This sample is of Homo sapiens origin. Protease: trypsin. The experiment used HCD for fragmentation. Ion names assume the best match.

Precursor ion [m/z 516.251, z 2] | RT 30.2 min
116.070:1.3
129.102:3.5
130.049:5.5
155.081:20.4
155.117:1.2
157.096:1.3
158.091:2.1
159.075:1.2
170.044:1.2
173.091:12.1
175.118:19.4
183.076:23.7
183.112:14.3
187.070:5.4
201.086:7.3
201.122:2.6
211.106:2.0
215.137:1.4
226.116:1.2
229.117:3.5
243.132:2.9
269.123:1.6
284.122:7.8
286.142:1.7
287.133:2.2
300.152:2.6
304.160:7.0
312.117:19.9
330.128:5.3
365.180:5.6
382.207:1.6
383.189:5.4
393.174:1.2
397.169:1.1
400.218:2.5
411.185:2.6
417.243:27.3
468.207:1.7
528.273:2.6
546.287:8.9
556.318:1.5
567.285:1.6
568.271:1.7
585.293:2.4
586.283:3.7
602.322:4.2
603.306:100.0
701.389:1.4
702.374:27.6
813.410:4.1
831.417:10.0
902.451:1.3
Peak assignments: 175.118: y1 +R, 304.160: y2 +Q(deam), 417.243: y3 +L, 546.287: y4 +E, 603.306: y5 +G, 702.374: y6 +V, 831.417: y7 +E, 902.451: y8 +A, 201.086: b2 +EA, 330.128: b3 +E, 158.091: y1-NH3, 287.133: y2-NH3, 400.218: y3-NH3, 528.273: y4-H2O, 585.293: y5-H2O, 586.283: y5-NH3, 813.410: y7-H2O, 183.076: b2-H2O, 312.117: b3-H2O, 411.185: b4-H2O, 468.207: b5-H2O, 173.091: a2, 129.102: int VG-CO, 157.096: int VG, 159.075: int GE-CO, 187.070: int GE, 201.122: int EV-CO, 211.106: int EV-H2O, 215.137: int EL-CO, 229.117: int EV, 243.132: int EL, 300.152: int AEV
First choice: EAEVGELQ(deam)R, probability 99%
Mods: deamidation on Q8
Share of listed intensity explained: 80%
Bonds covered: 8 of 8
Source protein: Tuftelin (TUFT1, Q9NNX1)
Location: 226-234
Protein's organism: Homo sapiens
Precursor neutral mass: 1030.487 Da